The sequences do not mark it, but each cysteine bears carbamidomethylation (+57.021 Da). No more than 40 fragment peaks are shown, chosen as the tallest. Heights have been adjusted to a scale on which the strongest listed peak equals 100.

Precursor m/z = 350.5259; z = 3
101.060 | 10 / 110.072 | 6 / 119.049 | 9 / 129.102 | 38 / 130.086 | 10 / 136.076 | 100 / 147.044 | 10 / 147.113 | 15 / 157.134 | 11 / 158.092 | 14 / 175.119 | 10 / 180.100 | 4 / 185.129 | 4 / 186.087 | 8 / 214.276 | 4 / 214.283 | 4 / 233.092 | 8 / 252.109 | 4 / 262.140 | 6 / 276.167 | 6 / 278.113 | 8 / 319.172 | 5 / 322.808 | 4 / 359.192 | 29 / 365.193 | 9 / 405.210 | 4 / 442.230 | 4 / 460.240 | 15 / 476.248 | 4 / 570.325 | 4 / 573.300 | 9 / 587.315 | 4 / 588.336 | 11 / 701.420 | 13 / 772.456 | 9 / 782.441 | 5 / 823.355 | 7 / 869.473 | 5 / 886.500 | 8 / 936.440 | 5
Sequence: YNALKTPDK (99%)
Mods: none | Formula: C47H76N12O15 | Calculated monoisotopic mass: 1048.5553 Da | Precursor error: +0.5 ppm | Share of listed intensity explained: 73% | Bond coverage: 8 of 8 | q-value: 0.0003 | From protein: Chymotrypsinogen B (P00767) | Residues: 146-154 | Order not shown by the fragments: none
Labelled peaks:
147.113  y1
262.140  y2
359.192  y3
180.100  y3^2
460.240  y4
588.336  y5
701.420  y6
772.456  y7
886.500  y8
278.113  b2
129.102  y1-H2O
130.086  y1-NH3
442.230  y4-H2O
570.325  y5-H2O
869.473  y8-NH3
573.300  b5-NH3
157.134  internal-AL-CO
158.092  internal-NA-CO
185.129  internal-AL
186.087  internal-NA
136.076  immonium Y

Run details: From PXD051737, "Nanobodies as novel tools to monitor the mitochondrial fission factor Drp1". Organism: Homo sapiens. The proteins were cleaved with trypsin. Note that the instrument was Q Exactive HF. The software merged each recognised isotope cluster into one peak at charge 1.